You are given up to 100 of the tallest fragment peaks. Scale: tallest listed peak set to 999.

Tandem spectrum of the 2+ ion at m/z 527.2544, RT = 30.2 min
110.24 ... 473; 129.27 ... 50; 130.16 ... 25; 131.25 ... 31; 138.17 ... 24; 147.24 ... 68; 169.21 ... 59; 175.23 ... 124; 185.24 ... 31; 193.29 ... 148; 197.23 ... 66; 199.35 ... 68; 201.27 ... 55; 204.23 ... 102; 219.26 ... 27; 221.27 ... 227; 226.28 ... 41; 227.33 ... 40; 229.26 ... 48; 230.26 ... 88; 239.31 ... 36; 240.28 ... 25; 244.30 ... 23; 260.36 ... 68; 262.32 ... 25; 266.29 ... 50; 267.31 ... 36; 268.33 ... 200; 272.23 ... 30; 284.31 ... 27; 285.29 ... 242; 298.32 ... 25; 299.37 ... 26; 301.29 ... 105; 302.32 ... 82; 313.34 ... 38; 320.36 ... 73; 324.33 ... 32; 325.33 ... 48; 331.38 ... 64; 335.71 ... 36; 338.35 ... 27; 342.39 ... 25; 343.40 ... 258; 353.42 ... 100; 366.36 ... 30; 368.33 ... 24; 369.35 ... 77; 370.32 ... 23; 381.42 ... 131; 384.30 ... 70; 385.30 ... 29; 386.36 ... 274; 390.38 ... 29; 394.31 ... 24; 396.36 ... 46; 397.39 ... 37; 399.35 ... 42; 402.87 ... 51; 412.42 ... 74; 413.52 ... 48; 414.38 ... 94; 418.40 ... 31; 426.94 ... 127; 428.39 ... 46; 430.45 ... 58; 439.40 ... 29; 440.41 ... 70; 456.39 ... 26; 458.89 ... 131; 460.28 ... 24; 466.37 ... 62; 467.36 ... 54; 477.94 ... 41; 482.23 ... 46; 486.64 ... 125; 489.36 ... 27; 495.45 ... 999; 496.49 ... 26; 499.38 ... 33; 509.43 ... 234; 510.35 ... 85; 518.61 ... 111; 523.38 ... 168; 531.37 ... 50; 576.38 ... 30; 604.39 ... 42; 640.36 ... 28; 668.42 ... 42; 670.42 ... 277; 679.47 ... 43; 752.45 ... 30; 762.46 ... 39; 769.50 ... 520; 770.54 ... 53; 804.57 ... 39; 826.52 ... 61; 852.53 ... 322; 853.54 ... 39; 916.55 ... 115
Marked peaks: 175.23 is y1, 386.36 is y3, 523.38 is y4, 670.42 is y5, 769.50 is y6, 916.55 is y7, 458.89 is y7^2+, 285.29 is b2, 384.30 is b3, 531.37 is b4, 668.42 is b5, 272.23 is y2-NH3, 368.33 is y3-H2O, 752.45 is y6-NH3, 366.36 is b3-H2O, 518.61 is precursor-H2O^2+, 770.54 is y6 isotope
Candidate sequences:
1) HM(ox)VFHPNR | almost certain, 99%
Modified residues: oxidation on M2
Chemical formula: C46H68N16O11S
Theoretical neutral mass: 1052.4974 Da

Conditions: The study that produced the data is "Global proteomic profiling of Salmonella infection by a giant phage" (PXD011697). Recorded for this sample: organism: Salmonella enterica serovar Typhimurium; material: cells; medium: M9CA medium with glucose. For digestion, trypsin was used. The experiment used Orbitrap Fusion Lumos as its mass spectrometer. Fragment tolerance: 0.5 m/z.